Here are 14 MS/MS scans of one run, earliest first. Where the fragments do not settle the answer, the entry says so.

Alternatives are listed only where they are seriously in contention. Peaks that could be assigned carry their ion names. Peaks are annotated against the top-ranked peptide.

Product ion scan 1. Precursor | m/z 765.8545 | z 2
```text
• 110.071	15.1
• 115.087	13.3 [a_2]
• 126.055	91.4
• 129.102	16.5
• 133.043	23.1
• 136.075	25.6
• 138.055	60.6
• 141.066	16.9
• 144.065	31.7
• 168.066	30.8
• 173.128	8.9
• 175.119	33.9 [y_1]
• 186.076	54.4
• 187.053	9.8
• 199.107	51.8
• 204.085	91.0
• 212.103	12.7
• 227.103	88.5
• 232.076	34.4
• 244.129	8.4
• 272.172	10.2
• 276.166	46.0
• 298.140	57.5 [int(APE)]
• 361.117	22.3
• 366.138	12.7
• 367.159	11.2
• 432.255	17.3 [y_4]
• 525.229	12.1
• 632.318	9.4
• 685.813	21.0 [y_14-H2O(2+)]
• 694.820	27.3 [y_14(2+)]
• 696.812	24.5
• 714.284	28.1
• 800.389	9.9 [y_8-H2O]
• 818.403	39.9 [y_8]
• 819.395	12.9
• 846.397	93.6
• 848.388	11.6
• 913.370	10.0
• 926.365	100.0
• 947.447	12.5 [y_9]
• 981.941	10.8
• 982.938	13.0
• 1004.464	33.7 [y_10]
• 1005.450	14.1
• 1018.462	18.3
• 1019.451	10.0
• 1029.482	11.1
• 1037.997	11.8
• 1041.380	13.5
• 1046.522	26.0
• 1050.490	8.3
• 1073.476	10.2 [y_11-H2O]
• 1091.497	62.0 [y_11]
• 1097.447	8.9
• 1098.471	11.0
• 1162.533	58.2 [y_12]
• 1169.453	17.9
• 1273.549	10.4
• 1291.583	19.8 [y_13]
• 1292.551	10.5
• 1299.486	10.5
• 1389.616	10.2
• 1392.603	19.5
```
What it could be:
1. AAPEASGT(fo)PSSDAVSR - medium
2. AAPEASGTPS(fo)SDAVSR - very low
3. AAPEASGTPSS(fo)DAVSR - very low
Measured neutral mass: 1529.694 Da

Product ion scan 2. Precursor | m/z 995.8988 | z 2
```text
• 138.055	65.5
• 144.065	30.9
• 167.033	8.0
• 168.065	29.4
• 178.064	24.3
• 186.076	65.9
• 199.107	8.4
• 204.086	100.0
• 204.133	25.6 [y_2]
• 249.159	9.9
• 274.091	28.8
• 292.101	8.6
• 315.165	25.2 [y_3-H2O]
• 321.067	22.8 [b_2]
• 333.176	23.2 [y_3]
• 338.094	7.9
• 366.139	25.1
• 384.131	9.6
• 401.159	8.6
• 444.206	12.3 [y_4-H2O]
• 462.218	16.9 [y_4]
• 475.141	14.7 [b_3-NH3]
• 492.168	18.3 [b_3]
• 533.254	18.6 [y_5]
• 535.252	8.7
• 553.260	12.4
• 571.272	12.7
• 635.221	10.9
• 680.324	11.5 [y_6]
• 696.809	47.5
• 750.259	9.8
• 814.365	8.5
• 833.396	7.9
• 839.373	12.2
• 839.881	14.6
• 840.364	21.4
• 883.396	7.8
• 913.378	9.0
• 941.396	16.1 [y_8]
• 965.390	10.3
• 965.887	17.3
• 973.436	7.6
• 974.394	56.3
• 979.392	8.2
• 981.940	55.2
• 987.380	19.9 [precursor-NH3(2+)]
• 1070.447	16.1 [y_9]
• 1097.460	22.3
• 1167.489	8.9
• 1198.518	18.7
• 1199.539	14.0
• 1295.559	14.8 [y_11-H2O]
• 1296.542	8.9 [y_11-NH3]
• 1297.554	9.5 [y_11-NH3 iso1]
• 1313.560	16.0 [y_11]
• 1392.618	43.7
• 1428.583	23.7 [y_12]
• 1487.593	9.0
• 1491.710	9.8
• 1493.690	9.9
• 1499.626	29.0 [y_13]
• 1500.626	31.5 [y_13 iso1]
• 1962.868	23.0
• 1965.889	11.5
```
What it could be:
1. C(cam)C(cam)K(carb)ADDKETC(cam)FAEEGK - fairly high
Monoisotopic mass: 1989.7867 Da | Explained intensity: 28% | Measured neutral mass: 1989.783 Da

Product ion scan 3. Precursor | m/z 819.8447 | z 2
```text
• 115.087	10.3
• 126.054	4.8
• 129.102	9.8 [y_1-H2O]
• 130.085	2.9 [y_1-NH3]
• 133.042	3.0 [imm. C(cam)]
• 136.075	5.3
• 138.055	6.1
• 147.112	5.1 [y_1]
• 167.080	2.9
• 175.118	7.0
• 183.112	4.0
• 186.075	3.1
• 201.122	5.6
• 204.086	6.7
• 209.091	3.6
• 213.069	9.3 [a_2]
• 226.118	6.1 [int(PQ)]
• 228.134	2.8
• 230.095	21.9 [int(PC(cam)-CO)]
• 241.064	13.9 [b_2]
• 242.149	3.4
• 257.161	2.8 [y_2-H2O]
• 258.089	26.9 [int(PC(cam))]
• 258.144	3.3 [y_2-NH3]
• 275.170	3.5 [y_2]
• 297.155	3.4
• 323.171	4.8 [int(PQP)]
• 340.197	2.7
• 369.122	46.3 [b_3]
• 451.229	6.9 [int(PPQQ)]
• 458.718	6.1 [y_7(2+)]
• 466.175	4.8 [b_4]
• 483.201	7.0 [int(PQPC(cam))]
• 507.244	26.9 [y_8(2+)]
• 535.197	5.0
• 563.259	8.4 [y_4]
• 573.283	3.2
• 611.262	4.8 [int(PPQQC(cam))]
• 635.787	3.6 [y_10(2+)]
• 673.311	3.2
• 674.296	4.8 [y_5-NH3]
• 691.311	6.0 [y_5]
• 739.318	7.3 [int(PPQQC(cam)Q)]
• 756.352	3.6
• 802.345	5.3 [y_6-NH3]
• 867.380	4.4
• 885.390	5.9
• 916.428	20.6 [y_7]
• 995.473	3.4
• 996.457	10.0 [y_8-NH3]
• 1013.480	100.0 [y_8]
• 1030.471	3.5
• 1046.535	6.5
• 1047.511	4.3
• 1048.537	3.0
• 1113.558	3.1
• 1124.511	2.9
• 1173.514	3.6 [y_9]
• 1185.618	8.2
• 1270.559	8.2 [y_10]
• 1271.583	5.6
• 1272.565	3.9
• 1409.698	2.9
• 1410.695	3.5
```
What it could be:
1. C(pyrocam)PQPC(cam)PPQQC(cam)QQK - medium
Measured neutral mass: 1637.675 Da

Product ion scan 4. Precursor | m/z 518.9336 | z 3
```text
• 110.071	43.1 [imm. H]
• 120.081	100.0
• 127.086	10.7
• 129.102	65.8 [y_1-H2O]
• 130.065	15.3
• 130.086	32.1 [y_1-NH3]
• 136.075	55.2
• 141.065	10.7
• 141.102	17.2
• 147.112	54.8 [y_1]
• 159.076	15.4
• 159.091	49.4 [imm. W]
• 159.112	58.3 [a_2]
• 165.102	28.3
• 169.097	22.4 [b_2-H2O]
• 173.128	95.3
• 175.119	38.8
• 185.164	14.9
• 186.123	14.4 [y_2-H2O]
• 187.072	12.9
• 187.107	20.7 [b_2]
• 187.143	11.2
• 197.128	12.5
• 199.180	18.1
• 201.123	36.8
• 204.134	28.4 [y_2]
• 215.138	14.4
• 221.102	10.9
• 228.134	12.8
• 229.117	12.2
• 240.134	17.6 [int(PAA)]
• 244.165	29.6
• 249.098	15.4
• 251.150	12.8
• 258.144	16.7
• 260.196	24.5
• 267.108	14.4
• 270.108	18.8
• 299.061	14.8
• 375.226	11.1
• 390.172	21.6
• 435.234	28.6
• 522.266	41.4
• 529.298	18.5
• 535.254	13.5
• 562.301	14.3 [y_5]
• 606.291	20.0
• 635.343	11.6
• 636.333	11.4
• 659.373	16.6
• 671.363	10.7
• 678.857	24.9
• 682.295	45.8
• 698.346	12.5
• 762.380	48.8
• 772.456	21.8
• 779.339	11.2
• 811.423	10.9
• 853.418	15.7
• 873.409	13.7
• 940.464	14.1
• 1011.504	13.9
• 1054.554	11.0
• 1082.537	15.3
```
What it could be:
1. SVPAAEHSTITAWGK - medium
Measured neutral mass: 1553.779 Da

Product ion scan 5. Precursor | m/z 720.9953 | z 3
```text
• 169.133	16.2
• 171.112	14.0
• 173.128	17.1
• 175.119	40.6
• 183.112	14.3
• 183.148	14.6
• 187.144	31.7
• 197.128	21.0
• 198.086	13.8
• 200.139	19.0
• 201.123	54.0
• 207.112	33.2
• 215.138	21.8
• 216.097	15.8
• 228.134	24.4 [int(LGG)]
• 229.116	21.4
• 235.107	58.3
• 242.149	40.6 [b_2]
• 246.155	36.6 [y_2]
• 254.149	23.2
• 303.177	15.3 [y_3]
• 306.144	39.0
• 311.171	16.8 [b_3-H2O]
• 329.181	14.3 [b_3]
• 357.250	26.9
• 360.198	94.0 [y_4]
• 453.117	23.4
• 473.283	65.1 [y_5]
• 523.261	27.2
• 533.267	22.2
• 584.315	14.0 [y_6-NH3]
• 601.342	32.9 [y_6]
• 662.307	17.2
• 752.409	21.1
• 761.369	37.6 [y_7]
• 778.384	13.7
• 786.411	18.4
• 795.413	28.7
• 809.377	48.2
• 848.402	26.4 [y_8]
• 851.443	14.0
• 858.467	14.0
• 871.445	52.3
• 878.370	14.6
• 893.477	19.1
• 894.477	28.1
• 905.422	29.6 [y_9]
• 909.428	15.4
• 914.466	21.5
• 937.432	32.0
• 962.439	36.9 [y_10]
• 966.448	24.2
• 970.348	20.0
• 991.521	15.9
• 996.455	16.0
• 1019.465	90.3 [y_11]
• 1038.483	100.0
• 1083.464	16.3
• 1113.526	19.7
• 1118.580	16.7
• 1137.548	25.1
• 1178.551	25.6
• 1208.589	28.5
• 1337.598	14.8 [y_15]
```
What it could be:
1. LQSSSASYGGGFGGGSC(cam)QLGGGR(me) - medium
Measured neutral mass: 2159.964 Da

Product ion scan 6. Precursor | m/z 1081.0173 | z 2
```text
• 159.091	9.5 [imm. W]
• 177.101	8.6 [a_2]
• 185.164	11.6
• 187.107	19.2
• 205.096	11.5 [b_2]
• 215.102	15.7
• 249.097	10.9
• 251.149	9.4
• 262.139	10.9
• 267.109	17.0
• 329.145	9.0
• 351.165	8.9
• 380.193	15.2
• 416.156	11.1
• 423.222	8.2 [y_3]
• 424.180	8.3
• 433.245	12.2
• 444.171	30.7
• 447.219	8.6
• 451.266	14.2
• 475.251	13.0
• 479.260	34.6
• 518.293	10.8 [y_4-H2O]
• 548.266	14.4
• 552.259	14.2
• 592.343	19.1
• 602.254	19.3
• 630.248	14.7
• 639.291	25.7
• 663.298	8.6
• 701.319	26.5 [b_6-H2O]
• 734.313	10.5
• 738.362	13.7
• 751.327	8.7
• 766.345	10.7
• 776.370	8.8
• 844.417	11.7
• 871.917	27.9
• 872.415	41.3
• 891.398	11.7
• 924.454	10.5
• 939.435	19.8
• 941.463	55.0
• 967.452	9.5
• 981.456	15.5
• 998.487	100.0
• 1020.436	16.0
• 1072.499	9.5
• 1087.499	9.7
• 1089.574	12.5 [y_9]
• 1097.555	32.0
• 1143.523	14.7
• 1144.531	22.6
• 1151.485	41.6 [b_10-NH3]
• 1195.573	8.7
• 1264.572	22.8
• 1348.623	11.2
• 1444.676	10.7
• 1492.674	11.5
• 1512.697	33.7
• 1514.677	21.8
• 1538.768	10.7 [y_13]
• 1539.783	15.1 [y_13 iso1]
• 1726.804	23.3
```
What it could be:
1. GFEC(cam)KPHSQPWQAALFEK as its M+1 isotope - very low
Measured neutral mass: 2160.020 Da (M+1 peak)

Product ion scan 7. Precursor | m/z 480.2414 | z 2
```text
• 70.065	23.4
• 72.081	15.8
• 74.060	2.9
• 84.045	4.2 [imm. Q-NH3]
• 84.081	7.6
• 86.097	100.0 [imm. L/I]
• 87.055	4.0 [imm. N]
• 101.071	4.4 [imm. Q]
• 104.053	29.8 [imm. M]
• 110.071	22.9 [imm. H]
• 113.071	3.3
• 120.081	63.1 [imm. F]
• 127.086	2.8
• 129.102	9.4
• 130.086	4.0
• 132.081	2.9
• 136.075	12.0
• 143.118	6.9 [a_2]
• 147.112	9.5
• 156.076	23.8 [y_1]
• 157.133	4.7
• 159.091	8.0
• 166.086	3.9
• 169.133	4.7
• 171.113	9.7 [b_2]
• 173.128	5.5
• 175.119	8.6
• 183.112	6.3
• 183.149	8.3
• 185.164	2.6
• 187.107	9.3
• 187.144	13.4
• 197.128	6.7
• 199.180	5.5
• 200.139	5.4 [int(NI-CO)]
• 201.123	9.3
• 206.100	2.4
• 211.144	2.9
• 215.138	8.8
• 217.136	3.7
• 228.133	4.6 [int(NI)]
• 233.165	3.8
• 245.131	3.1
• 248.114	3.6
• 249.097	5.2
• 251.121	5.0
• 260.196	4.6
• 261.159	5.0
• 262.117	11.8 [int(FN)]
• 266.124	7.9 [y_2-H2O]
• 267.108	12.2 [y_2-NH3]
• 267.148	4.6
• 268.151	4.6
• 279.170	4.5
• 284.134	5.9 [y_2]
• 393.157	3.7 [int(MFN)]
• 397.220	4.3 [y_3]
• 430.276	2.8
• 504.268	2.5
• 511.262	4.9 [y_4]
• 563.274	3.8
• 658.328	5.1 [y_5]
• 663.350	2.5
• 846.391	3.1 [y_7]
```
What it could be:
1. LGMFNIQH - high
Monoisotopic mass: 958.4695 Da | Explained intensity: 56% | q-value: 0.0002 | Measured neutral mass: 958.468 Da

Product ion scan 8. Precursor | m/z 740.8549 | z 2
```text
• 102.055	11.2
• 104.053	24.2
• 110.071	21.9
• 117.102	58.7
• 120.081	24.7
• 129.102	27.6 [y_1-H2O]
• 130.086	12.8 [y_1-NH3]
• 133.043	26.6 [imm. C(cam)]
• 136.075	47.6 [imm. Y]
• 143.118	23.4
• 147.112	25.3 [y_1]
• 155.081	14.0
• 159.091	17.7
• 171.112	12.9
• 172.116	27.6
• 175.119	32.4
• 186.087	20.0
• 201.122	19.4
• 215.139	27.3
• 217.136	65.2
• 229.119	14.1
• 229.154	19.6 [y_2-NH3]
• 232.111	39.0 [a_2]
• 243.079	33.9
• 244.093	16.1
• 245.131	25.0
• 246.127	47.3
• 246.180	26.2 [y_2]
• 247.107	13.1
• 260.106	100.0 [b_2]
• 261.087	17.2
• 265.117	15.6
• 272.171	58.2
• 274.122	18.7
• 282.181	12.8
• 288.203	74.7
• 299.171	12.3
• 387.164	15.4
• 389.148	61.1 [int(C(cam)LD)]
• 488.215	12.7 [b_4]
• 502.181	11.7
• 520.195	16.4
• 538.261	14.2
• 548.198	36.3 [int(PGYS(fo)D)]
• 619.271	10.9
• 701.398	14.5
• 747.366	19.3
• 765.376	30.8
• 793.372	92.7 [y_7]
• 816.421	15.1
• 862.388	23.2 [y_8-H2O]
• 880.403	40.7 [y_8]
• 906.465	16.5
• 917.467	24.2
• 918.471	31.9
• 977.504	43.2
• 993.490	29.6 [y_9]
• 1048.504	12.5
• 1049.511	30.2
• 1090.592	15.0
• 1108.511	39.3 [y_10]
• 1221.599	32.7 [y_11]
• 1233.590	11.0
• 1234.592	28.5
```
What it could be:
1. VC(cam)LDLSPGYS(fo)DVK - low
2. VC(cam)LDLS(fo)PGYSDVK - very low
Measured neutral mass: 1479.695 Da

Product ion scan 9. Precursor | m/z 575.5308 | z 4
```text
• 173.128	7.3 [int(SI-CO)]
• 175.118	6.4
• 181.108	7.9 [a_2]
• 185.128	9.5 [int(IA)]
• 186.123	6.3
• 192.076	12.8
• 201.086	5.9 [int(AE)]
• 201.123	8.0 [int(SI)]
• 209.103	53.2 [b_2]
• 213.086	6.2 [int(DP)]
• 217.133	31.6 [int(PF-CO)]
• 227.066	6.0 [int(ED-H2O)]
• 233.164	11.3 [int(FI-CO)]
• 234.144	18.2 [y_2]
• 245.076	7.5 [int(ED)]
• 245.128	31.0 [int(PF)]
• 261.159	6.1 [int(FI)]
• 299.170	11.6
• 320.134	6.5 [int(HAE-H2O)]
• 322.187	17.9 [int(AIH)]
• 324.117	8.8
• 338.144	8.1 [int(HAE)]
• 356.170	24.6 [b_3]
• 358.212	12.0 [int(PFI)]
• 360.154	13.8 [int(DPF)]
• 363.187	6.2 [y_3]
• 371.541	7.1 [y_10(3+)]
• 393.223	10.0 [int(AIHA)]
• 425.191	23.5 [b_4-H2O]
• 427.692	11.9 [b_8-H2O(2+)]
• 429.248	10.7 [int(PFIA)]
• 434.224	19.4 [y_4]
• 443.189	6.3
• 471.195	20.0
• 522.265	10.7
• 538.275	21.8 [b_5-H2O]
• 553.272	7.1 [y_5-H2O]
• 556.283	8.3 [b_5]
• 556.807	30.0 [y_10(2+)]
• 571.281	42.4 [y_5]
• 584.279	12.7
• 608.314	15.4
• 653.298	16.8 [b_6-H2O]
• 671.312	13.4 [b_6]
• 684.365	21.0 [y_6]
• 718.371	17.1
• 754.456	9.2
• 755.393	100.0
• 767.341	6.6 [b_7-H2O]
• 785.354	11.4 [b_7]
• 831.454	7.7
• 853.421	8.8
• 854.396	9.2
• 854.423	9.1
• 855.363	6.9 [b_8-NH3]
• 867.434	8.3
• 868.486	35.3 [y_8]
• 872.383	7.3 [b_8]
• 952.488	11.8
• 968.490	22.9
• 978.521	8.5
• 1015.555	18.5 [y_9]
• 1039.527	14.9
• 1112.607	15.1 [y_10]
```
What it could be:
1. AHFSIS(fo)NSAEDPFIAIHAESK - medium
2. AHFS(fo)ISNSAEDPFIAIHAESK - very low
Measured neutral mass: 2298.094 Da

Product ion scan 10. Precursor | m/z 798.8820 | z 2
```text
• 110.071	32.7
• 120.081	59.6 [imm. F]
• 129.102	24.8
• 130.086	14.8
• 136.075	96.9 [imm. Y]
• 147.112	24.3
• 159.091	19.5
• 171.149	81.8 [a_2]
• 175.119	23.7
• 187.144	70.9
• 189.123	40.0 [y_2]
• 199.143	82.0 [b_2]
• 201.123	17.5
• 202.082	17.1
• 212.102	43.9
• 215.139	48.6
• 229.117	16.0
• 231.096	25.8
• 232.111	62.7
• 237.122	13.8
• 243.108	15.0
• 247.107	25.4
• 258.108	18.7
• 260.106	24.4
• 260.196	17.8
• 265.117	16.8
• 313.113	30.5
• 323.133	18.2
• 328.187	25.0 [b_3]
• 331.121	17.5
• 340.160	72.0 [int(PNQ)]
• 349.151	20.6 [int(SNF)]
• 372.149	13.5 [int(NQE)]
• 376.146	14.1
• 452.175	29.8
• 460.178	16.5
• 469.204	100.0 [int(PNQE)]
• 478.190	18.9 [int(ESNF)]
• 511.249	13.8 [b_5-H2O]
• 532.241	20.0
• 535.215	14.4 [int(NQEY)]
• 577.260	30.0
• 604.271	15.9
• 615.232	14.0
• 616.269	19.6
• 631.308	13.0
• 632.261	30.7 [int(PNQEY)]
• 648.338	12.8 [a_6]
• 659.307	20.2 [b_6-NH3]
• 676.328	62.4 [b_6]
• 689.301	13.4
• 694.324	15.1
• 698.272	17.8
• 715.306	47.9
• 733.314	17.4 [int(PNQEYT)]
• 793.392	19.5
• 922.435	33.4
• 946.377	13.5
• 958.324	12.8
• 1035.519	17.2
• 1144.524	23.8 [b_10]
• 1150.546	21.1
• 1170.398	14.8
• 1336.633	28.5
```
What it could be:
1. VVESNFPNQEYTLG - medium
Measured neutral mass: 1595.749 Da

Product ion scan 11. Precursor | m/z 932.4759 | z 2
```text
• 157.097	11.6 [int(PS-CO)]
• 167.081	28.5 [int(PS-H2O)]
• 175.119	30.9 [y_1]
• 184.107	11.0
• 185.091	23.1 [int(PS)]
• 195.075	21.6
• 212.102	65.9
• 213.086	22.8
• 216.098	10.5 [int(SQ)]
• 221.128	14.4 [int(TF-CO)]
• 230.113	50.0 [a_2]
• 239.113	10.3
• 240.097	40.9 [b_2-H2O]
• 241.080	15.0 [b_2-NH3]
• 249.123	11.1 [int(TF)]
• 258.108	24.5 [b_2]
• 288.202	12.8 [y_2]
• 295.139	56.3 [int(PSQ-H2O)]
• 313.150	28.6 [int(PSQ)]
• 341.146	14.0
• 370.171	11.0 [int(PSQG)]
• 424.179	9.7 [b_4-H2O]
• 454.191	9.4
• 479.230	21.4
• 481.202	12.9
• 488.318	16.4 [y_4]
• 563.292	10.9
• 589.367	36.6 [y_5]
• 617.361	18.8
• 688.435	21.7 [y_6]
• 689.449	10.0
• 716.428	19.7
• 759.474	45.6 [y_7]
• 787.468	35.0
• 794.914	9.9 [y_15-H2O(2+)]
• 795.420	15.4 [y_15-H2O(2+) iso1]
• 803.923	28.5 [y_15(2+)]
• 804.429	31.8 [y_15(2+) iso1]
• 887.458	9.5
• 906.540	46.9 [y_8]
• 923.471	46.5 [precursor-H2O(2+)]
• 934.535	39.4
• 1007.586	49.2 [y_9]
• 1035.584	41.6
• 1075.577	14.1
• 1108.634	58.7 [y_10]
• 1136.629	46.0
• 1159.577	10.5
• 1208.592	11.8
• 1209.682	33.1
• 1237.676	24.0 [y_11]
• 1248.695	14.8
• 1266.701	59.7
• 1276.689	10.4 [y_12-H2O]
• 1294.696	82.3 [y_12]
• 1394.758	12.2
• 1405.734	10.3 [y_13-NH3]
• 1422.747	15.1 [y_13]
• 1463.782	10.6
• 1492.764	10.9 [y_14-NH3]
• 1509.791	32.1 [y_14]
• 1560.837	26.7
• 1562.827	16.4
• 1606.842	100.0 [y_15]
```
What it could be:
1. QEPSQGT(fo)TTFAVTSILR - very low
2. QEPSQGTT(fo)TFAVTSILR - very low
3. QEPSQGTTT(fo)FAVTSILR - very low
4. QEPSQGTTTFAVT(fo)SILR - very low
Measured neutral mass: 1862.937 Da

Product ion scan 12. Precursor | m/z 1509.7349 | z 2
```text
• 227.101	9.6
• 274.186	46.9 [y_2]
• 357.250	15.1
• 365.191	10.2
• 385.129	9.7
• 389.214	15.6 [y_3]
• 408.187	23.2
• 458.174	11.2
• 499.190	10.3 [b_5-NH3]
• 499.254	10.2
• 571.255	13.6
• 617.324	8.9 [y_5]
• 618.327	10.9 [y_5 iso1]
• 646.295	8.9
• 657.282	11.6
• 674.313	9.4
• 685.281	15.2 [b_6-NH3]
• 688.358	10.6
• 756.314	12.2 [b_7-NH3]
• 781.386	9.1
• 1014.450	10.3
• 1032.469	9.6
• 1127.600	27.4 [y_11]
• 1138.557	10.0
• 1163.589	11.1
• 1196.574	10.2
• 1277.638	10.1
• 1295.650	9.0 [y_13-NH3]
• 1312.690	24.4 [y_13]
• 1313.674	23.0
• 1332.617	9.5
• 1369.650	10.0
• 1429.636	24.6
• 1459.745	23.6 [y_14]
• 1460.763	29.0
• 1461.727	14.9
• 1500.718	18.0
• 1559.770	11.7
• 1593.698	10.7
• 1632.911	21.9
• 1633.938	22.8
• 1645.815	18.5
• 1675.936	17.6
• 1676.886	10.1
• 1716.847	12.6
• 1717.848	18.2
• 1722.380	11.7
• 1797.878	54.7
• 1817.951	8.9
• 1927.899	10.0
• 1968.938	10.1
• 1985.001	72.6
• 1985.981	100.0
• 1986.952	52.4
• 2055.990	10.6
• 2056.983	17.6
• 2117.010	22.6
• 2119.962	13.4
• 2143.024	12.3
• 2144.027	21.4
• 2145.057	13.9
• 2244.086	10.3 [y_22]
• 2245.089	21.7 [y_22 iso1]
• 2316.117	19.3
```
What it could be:
1. QLGC(cam)GWAMSAPGNARFGQGSGPIVLDDVR as its M+2 isotope - fairly high
2. Q(deam)LGC(cam)GWAMSAPGNARFGQGSGPIVLDDVR as its M+1 isotope - very low
Monoisotopic mass: 3015.4443 Da | Explained intensity: 20% | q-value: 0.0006 | Measured neutral mass: 3017.455 Da (M+2 peak)

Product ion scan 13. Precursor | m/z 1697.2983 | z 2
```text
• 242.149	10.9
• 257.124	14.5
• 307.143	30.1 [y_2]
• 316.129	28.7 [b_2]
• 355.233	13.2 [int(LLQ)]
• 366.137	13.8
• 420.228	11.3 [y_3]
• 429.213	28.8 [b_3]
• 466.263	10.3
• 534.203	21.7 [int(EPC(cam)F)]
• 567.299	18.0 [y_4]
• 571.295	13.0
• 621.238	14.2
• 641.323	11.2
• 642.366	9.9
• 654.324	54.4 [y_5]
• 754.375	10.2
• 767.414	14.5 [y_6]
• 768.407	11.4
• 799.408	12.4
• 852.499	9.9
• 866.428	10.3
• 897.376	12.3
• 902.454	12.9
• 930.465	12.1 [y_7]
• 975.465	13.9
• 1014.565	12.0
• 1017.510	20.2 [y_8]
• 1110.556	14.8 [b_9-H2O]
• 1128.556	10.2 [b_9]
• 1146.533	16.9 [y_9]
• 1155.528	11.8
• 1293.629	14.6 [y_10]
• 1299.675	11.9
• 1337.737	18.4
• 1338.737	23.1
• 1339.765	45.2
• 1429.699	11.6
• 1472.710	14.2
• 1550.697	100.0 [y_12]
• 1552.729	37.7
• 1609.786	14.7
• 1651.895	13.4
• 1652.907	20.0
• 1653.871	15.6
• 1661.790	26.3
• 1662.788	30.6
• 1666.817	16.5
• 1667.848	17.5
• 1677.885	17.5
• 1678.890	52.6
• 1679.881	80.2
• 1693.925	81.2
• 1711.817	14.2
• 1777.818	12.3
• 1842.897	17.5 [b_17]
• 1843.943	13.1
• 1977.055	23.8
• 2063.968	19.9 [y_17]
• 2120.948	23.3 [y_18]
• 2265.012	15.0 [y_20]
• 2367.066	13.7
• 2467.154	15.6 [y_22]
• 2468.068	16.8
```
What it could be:
1. WELLQQQTTGSGPSSLEPC(cam)FESYISFLC(cam)K as its M+1 isotope - high
Monoisotopic mass: 3391.5741 Da | Explained intensity: 37% | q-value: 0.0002 | Measured neutral mass: 3392.582 Da (M+1 peak)

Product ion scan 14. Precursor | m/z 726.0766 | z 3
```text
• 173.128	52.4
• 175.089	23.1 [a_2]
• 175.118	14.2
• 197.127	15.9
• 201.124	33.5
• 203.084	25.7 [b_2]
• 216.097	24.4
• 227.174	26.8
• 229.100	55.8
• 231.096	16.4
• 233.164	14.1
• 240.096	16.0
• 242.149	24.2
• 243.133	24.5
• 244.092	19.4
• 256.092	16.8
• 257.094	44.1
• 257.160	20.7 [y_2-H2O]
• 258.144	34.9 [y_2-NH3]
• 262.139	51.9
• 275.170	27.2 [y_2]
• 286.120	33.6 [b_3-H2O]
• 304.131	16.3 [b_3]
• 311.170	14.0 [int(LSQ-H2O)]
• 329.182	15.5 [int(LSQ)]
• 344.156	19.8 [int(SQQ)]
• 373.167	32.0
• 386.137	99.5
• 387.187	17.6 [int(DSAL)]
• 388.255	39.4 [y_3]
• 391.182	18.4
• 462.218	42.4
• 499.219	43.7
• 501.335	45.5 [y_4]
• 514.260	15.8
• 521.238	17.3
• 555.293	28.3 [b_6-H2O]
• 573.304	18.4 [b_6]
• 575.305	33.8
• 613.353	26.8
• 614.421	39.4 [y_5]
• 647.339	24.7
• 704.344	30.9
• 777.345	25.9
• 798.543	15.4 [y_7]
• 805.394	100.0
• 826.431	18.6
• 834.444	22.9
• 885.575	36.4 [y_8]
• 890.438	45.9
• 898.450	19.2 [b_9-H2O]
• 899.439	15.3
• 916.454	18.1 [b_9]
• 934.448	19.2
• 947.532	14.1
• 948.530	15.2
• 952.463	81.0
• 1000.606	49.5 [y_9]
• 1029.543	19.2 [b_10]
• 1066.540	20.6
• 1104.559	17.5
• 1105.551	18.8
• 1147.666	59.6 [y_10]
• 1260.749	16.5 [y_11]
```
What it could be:
1. MATVGLSQQLFDSALLLLQK - high
Monoisotopic mass: 2175.1973 Da | Explained intensity: 34% | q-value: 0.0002 | Measured neutral mass: 2175.208 Da

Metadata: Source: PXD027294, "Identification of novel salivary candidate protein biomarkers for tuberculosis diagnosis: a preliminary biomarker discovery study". The sample is from Homo sapiens. Sample conditions: material: saliva. Proteins were proteolysed with trypsin. Which instrument and fragmentation? Q Exactive and HCD.